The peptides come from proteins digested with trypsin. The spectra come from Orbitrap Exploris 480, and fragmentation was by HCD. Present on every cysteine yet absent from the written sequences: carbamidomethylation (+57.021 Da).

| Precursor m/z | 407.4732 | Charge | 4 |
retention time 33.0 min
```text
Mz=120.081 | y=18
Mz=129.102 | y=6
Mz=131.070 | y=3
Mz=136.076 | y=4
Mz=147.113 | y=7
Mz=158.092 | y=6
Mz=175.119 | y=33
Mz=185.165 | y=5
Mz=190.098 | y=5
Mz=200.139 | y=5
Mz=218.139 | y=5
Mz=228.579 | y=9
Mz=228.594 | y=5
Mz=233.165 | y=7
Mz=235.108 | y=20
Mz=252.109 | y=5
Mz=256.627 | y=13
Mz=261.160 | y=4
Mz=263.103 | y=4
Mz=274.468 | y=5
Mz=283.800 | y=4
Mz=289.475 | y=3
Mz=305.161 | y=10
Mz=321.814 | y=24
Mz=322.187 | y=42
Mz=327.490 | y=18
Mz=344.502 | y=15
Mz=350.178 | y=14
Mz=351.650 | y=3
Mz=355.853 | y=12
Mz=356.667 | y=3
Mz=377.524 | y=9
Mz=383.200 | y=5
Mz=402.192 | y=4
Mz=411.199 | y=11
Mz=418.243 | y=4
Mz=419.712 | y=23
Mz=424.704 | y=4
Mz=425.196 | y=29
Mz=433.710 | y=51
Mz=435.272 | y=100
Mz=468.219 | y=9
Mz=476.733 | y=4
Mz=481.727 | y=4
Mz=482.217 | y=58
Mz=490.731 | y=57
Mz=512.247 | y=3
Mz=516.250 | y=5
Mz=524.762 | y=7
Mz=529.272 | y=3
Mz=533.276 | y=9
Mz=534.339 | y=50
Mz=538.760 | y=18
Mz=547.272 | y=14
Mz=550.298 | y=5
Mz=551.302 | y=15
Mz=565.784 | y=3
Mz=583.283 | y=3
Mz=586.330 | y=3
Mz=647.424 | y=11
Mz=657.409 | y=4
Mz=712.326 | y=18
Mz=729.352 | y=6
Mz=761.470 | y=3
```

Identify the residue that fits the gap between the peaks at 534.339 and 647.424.
Subtraction gives 113.085, which matches the residue mass of leucine or isoleucine (L/I) (113.084).

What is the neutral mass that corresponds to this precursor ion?
It is 1625.864 Da, since (m/z − 1.00728) × 4 gives that value.

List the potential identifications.
1. KREDAEHNLVLFR, probability 99%

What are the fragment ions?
[(120.081, "imm. F"), (158.092, "y1-NH3"), (175.119, "y1"), (218.139, "y3++"), (233.165, "LF-CO internal"), (252.109, "HN internal"), (256.627, "b4-NH3++"), (261.160, "LF internal"), (289.475, "b7+++"), (305.161, "y2-NH3"), (322.187, "y2"), (327.490, "b8+++"), (356.667, "b6-NH3++"), (418.243, "y3-NH3"), (424.704, "b7-H2O++"), (425.196, "b7-NH3++"), (433.710, "b7++"), (435.272, "y3"), (481.727, "b8-H2O++"), (482.217, "b8-NH3++"), (490.731, "b8++"), (512.247, "b4-NH3"), (529.272, "b4"), (534.339, "y4"), (538.760, "b9-NH3++"), (547.272, "b9++"), (583.283, "b5-NH3"), (647.424, "y5"), (712.326, "b6-NH3"), (729.352, "b6"), (761.470, "y6")]